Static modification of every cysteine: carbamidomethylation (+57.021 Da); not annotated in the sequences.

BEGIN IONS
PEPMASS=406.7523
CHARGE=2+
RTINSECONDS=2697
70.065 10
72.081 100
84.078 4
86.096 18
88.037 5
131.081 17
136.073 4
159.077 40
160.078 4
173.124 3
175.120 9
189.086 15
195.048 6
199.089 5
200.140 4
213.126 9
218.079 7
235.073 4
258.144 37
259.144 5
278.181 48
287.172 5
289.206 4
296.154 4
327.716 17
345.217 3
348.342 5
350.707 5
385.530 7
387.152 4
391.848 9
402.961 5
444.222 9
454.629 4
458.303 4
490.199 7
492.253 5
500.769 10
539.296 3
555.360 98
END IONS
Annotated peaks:
ion	m/z
Imm-P	70.07
Imm-V	72.08
Imm-L/I	86.10
a_2	131.08
b_2	159.08
y_1	175.12
b_3	258.14
y_5^2	278.18
y_6^2	327.72
y_4	458.30
y_5	555.36
Top hit: SAVPLGIR
Probability correct: 90%
Close rivals: n/a
PTMs: none
Molecular formula: C36H65N11O10
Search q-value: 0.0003
Protein match: DUF3054 domain-containing protein (HFX_2870, I3R8I0)
Position in protein: 82-89
Precursor neutral mass: 811.490 Da
Order taken from the database: S1-A2, L5-I7

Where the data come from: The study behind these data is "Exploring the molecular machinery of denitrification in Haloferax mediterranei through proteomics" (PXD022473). This sample is of Haloferax mediterranei ATCC 33500 origin. Conditions of this sample: strain: R-4 (ATCC 33500); material: membrane fraction (detergent micelles); genotype: wild type; treatment: anaerobic with 50 mM nitrate (denitrifying); time: 6 days anaerobic incubation; medium: 20% salt water with 0.5% yeast extract; extract: Triton X-100 solubilised membrane proteins; method: reversed-phase peptide LC, positive ESI QTOF, Auto MS/MS. The enzyme used for digestion was trypsin. Method used for fragmentation: CID.